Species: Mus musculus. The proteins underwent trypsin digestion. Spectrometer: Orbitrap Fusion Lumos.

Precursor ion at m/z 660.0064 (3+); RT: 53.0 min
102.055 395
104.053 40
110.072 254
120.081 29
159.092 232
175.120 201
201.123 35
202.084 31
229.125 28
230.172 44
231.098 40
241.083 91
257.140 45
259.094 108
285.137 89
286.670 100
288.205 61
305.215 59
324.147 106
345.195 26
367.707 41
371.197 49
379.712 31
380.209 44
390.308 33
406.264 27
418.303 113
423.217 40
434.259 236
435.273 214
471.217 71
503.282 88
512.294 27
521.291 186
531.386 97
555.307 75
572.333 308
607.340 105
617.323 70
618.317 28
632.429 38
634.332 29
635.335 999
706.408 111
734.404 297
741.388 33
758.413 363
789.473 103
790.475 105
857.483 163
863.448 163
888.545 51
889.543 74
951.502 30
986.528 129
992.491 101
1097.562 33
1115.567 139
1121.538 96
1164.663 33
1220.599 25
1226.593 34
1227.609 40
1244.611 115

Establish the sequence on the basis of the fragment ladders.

For precursor m/z 660.0064 and charge 3+: neutral mass 1976.997 Da.

y series, C-terminal end first, starting from the mass of water plus a proton (19.018):
y1 175.120: +156.102 = R
y2 288.205: +113.085 = L/I
y3 435.273: +147.068 = F
y4 572.333: +137.060 = H
y5 758.413: +186.080 = W
y6 857.483: +99.070 = V
y7 986.528: +129.045 = E
y8 1115.567: +129.039 = E
y9 1244.611: +129.044 = E
Intact peptide (MH+) less the final y ion: 733.39 = a gap that this step does not resolve

The b series is read from the N-terminus and starts from a proton (1.007):
b1 434.259: +433.252 = E with the terminal +304.21
b2 521.291: +87.032 = S
b3 635.335: +114.044 = N
b4 734.404: +99.069 = V
b5 863.448: +129.044 = E
b6 992.491: +129.043 = E
b7 1121.538: +129.047 = E
b8 1220.599: +99.061 = V

The peptide in the match is (tmtpro)-ESNVEEEVWHFLR, at 1976.992 Da by calculation. Note that the steps do not separate L from I.

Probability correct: 99%
Peak labels:
E immonium 102.055
H immonium 110.072
F immonium 120.081
W immonium 159.092
y1 175.120
internal SN 202.084
internal EE-CO 231.098
internal EE-H2O 241.083
internal HF-CO 257.140
internal EE 259.094
internal HF 285.137
y4^2 286.670
y2 288.205
whole tag 305.215
internal WH 324.147
y5-NH3^2 371.197
y5^2 379.712
a1 406.264
internal VWH 423.217
b1 434.259
y3 435.273
internal WHF 471.217
b2-H2O 503.282
b2 521.291
y4-NH3 555.307
y4 572.333
a3 607.340
b3-H2O 617.323
b3 635.335
a4 706.408
b4 734.404
y5-NH3 741.388
y5 758.413
y6 857.483
b5 863.448
y7 986.528
b6 992.491
y8-H2O 1097.562
y8 1115.567
b7 1121.538
b8 1220.599
y9-H2O 1226.593
y9 1244.611